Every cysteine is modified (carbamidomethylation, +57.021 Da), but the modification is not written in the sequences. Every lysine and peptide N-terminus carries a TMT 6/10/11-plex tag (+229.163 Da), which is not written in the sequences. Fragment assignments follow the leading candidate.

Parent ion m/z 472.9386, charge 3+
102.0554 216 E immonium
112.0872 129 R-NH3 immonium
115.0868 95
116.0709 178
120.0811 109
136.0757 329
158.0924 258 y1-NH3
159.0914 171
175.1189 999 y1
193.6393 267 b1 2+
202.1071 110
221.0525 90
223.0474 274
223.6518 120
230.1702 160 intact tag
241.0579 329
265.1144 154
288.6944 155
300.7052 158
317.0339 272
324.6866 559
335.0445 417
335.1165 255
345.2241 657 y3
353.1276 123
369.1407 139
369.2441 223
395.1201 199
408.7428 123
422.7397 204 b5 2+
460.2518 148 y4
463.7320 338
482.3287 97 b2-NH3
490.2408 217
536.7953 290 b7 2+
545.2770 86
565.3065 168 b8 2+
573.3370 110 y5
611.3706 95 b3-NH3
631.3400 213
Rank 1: RLESELDGLR, high, 99%
Modifications: only the fixed ones
Calculated monoisotopic mass: 1415.7935 Da
Explained intensity: 41%
Bond coverage: 6 of 9
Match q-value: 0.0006
Source protein: 3-hydroxyanthranilate 3,4-dioxygenase (Haao, Q78JT3)
Protein positions: 108-117
Taxon: Mus musculus

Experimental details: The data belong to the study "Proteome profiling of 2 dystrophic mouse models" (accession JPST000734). Taxonomy: Mus musculus. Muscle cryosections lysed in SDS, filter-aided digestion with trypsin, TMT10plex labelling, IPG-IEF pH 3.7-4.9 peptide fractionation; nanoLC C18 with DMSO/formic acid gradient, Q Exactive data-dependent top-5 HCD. Recorded for this sample: strain: C57BL/6 background; material: tibialis anterior muscle; health: mixed: healthy and Duchenne muscular dystrophy models; multiplexed genotypes: wild type, mdx, mdx52 (3 mice each); fraction: IEF fraction 58. Proteins were subjected to digestion with trypsin. Fragment spectra were generated by HCD and measured on Q Exactive.